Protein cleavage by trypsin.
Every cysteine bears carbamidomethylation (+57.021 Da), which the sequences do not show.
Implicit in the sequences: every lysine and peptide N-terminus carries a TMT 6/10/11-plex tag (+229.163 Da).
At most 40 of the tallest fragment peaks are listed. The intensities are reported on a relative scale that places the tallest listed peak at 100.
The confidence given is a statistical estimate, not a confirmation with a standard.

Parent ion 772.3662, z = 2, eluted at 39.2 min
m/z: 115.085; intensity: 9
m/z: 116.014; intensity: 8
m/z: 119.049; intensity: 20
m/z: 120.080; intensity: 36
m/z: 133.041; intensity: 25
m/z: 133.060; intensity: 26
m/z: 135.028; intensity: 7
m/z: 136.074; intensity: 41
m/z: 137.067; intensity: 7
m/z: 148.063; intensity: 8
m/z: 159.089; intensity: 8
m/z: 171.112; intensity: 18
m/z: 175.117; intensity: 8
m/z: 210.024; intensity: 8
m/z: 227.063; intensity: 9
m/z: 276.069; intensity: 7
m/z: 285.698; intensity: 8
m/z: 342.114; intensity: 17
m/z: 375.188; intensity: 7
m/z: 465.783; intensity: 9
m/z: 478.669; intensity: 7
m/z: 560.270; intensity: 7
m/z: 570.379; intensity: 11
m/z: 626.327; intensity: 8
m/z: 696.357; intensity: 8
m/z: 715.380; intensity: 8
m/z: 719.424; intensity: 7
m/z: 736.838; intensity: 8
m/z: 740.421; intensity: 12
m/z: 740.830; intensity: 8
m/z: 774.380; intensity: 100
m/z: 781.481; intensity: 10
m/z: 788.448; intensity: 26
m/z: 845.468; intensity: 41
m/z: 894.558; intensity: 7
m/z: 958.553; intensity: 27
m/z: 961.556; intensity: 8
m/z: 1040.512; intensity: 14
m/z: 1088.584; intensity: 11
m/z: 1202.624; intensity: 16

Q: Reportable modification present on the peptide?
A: Yes, it carries oxidation on M4.

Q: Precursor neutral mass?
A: 1542.718 Da, calculated as (m/z − 1.00728) × 2.

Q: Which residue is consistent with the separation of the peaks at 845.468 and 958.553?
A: The interval measures 113.085 and matches leucine or isoleucine (L/I), residue mass 113.084.

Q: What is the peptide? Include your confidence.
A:
  VLQM(ox)AGIEDCY [0.99]

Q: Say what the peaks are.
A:
342.11 → y2
570.38 → b3
788.45 → b5
845.47 → b6
958.55 → b7
1202.62 → b9
894.56 → b7-CH4SO
133.04 → immonium C(cam)
136.07 → immonium Y

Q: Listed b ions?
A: b3, b5, b6, b7 and b9.

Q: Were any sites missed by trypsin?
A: Missed sites: 0.